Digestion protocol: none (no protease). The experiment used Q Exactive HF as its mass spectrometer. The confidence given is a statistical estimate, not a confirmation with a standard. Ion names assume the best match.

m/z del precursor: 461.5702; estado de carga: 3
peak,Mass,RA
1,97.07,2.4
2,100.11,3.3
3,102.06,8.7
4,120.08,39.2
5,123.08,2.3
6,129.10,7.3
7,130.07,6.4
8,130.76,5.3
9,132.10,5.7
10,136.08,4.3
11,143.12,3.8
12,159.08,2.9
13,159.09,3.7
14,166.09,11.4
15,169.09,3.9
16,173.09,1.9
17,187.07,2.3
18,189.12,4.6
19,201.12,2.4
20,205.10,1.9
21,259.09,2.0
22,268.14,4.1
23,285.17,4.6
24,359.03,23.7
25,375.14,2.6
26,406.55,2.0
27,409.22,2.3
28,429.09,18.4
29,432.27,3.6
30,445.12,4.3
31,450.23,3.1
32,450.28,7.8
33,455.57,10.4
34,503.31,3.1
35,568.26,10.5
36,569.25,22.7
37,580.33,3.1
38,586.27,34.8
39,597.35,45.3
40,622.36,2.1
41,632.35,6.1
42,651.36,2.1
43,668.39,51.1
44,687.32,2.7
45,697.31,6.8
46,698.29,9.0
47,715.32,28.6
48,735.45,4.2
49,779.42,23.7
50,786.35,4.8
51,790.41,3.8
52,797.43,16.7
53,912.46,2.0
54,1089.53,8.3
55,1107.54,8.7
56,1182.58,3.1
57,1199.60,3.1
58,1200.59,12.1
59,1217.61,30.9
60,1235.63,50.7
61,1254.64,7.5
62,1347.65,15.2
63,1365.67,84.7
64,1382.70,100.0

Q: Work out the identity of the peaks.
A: 1382.70 precursor; 668.39 y(5); 597.35 y(4); 120.08 Imm-F; 586.27 b(4); 1217.61 b(9); 715.32 b(5); 779.42 y(6)-H2O; 569.25 b(4)-NH3; 797.43 y(6); 1200.59 b(9)-NH3; 166.09 y(1); 568.26 b(4)-H2O; 455.57 precursor-H2O^3; 698.29 b(5)-NH3; 102.06 Imm-E; 1089.53 b(8); 450.28 y(3); 1254.64 y(9); 697.31 b(5)-H2O; 786.35 b(6); 285.17 b(2); 268.14 b(2)-NH3; 159.09 Imm-W; 432.27 y(3)-H2O; 503.31 int(AFRK); 1199.60 b(9)-H2O; 580.33 y(4)-NH3; 687.32 a(5); 651.36 y(5)-NH3; 912.46 y(7)

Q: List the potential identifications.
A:
- QRWDEAFRKF (99%)